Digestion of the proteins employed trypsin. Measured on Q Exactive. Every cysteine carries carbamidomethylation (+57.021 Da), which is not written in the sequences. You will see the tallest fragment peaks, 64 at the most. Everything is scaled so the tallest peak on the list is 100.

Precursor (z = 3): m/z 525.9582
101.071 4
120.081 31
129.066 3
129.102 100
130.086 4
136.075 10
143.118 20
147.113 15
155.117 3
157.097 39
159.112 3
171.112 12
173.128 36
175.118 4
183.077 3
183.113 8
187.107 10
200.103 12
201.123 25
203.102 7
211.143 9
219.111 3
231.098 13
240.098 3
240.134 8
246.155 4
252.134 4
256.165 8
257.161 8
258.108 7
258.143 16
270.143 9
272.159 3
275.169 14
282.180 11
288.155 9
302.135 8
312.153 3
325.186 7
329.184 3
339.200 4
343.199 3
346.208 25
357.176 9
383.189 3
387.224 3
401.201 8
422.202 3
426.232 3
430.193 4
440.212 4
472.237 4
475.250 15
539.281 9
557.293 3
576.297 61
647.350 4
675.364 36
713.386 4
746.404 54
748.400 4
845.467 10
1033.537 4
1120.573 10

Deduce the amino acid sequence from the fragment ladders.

Converting the precursor at m/z 525.9582 (3+) to neutral mass gives 1574.853 Da.

y ladder (C-terminus first), start = water + proton (19.018):
y1 147.113: +128.095 = K
y2 275.169: +128.056 = Q
y3 346.208: +71.039 = A
y4 475.250: +129.042 = E
y5 576.297: +101.047 = T
y6 675.364: +99.067 = V
y7 746.404: +71.040 = A
y8 845.467: +99.063 = V
y10 1033.537: +188.070 = maybe G + M, or S + T; order not shown
y11 1120.573: +87.036 = S
How far from the last y ion to MH+? 455.29 = a gap, left open

b series from the N-terminal end, starting value H+ (1.007):
b? 157.097: +156.090 = maybe R, or G + V; order not shown
b? 256.165: +99.068 = V
b? 343.199: +87.034 = S

Given the precursor mass, the b ion at 343.199 and the y ion at 1120.573 break bonds that are 113.10 apart: L/I

Putting the steps together: [gap 156.090]VSLS[gap 188.070]VAVTEAQK. This is not a full sequence. L = Leu or Ile.

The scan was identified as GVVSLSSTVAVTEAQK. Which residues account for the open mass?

- GV: calculated 156.090, observed 156.090
- ST: calculated 188.080, observed 188.070
Its calculated mass is 1574.852 Da, and the precursor gives 1574.853.

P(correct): 99%
Peak labels: imm(Q) = 101.071, a2 = 129.102, y1-NH3 = 130.086, int(VA-CO) = 143.118, y1 = 147.113, b2 = 157.097, int(VS-CO) = 159.112, int(VA) = 171.112, int(SL-CO) = 173.128, int(SL-H2O) = 183.113, int(VS) = 187.107, int(AQ) = 200.103, int(SL) = 201.123, int(TE-CO) = 203.102, int(TE) = 231.098, b3 = 256.165, y2-H2O = 257.161, y2-NH3 = 258.143, int(SLS-H2O) = 270.143, int(TVA) = 272.159, y2 = 275.169, int(SLS) = 288.155, int(TEA) = 302.135, b4-H2O = 325.186, y3-NH3 = 329.184, b4 = 343.199, y3 = 346.208, int(VSLS) = 387.224, int(AVTE) = 401.201, int(TEAQ) = 430.193, y4 = 475.250, y5 = 576.297, y6 = 675.364, b8-H2O = 713.386, y7 = 746.404, y8 = 845.467, y10 = 1033.537, y11 = 1120.573